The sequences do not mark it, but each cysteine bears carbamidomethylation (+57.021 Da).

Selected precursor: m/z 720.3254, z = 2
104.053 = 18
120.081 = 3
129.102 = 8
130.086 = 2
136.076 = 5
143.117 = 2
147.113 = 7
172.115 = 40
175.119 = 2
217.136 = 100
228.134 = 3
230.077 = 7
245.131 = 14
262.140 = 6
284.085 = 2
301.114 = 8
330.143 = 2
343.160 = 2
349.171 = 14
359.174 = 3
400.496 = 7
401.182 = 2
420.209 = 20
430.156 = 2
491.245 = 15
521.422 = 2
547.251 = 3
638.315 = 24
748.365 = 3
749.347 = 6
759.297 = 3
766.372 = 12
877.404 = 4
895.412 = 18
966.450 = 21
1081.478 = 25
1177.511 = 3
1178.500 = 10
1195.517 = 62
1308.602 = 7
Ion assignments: 147.113 = y1 +K, 262.140 = y2 +D, 349.171 = y3 +S, 420.209 = y4 +A, 491.245 = y5 +A, 638.315 = y6 +F, 766.372 = y7 +Q, 895.412 = y8 +E, 966.450 = y9 +A, 1081.478 = y10 +D, 1195.517 = y11 +N, 1308.602 = y12 +I, 245.131 = b2 +MI, 359.174 = b3 +N, 129.102 = y1-H2O, 130.086 = y1-NH3, 748.365 = y7-H2O, 749.347 = y7-NH3, 877.404 = y8-H2O, 1177.511 = y11-H2O, 217.136 = a2, 228.134 = internal IN, 230.077 = internal ND, 301.114 = internal NDA, 343.160 = internal IND, 430.156 = internal NDAE, 104.053 = M immonium, 120.081 = F immonium
Match: MINDAEQFAASDK
Confidence: 0.99
Molecular formula: C60H94N16O23S
Calculated monoisotopic mass: 1438.6398 Da
Precursor mass error: -2.5 ppm
Share of listed intensity explained: 84%
Bonds covered: 12 of 12
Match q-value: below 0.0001
From protein: Putative heat shock protein 70 (Hsp70) (G4V910)
Residues: 536-548
Organism: Schistosoma mansoni
Order taken from the database: none

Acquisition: The origin of the sample is Schistosoma mansoni. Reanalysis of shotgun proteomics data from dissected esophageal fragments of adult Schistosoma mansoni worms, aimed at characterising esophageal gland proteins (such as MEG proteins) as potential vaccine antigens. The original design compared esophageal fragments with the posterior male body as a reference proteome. Recorded for this sample: material: esophageal fragment of adult worm; time: adult, 45 days after mouse infection. Protease: trypsin. Which instrument? Q Exactive HF.